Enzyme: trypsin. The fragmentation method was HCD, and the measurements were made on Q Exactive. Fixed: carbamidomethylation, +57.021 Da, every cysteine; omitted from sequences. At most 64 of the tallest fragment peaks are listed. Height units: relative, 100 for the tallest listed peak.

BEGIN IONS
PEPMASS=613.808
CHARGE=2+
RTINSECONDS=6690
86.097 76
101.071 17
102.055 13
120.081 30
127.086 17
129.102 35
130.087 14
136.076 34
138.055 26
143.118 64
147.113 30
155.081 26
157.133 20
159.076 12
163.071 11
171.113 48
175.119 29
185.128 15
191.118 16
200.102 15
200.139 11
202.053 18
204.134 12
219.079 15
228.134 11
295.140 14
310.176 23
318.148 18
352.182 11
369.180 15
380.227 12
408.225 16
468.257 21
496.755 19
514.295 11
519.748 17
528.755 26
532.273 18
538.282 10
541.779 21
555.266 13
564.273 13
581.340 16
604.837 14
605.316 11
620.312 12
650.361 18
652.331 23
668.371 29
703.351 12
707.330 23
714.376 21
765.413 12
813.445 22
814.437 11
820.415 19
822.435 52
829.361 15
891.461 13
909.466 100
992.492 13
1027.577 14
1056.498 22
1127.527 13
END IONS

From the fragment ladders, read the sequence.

A neutral mass of 1225.601 Da follows from the precursor at m/z 613.808 with charge 2+.

Stepping through the y ions from the C-terminus, beginning from water plus a proton (19.018):
y1 147.113: +128.095 = K
y2 310.176: +163.063 = Y
y4 538.282: +228.106 = a gap that fits D + L/I, or E + V, or M + P (order open)
y5 652.331: +114.049 = N
y6 765.413: +113.082 = L/I
y7 822.435: +57.022 = G
y8 909.466: +87.031 = S
y9 1056.498: +147.032 = M(+15.99)
How far from the last y ion to MH+? 170.11 = a gap that fits A + V, or G + L/I (order open)

For the b series, read from the N-terminus and start from a proton (1.007):
b2 171.113: +170.106 = a gap that fits A + V, or G + L/I (order open)
b3 318.148: +147.035 = M(+15.99)

Putting the steps together: <gap 170.106>M(ox)SGLN<gap 228.106>YK. This is not a full sequence. Any L could be I.

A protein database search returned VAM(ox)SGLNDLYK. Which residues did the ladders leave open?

170.106 = VA (calculated 170.106)
228.106 = DL (calculated 228.111)
Peptide mass: 1225.601 Da (calculated).

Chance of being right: 99%
Marked peaks: [(86.097, "imm. L/I"), (129.102, "y1-18"), (130.087, "y1-17"), (136.076, "imm. Y"), (143.118, "a2"), (147.113, "y1"), (171.113, "b2"), (200.139, "internal LN-28"), (219.079, "internal AM(ox)"), (228.134, "internal LN"), (310.176, "y2"), (318.148, "b3"), (496.755, "y9-64(2+)"), (519.748, "y9-18(2+)"), (528.755, "y9(2+)"), (532.273, "y10-64(2+)"), (538.282, "y4"), (555.266, "y10-18(2+)"), (564.273, "y10(2+)"), (652.331, "y5"), (765.413, "y6"), (822.435, "y7"), (891.461, "y8-18"), (909.466, "y8"), (1056.498, "y9")]